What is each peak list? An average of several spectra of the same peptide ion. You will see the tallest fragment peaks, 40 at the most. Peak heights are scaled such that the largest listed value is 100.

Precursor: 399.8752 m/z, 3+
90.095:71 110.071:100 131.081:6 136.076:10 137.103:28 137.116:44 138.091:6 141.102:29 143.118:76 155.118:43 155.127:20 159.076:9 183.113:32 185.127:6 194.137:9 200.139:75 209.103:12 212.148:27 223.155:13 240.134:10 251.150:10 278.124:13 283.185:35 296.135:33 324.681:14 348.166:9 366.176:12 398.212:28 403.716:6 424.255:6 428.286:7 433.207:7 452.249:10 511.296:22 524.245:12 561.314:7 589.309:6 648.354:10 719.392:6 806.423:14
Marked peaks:
110.071: immonium H
348.166: y7-NH3++
Call: N(deam)IGISAHIDAGK(deam)
How sure: 0.60

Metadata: Derived from Escherichia coli. Note that fragmentation was by HCD.